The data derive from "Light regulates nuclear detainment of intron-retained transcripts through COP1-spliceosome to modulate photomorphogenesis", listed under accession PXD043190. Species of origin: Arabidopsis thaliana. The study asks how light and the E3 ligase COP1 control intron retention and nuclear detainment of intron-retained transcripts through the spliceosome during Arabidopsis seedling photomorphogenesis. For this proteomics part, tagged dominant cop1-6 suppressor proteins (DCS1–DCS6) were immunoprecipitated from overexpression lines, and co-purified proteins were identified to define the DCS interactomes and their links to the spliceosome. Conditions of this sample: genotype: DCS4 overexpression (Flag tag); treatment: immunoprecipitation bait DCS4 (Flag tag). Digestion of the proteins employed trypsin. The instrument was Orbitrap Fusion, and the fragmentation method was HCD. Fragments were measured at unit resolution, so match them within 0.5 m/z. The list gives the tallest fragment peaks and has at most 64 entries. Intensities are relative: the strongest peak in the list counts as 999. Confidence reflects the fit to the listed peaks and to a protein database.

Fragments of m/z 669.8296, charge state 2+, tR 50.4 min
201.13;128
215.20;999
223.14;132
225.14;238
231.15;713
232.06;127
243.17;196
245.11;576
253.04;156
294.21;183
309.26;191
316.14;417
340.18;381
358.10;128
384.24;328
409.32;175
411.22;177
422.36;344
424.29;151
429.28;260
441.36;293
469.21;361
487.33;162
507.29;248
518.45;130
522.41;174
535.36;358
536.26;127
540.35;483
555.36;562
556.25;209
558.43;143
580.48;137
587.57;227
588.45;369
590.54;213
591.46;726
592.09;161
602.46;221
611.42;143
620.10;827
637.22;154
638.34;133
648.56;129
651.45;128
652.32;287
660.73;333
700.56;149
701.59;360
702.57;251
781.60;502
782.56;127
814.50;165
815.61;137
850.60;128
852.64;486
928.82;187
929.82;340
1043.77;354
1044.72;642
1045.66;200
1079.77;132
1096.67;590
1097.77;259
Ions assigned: 215.20: a2, 1096.67: y10, 555.36: y5, 781.60: y7, 852.64: y8, 540.35: b5-H2O, 340.18: b3-H2O, 660.73: precursor-H2O²⁺, 384.24: y3, 441.36: y4, 1097.77: y10+i, 556.25: y5+i, 243.17: b2, 487.33: b4, 558.43: b5, 651.45: y6-NH3, 782.56: y7+i
Likeliest peptide: EIDEALINGHID
Reliability: 99%
Modifications: none | Calculated mass: 1337.6463 Da | Matched intensity: 34% | Bond coverage: 6 of 11 | Precursor neutral mass: 1337.645 Da | Cleavage: one end was not made by the enzyme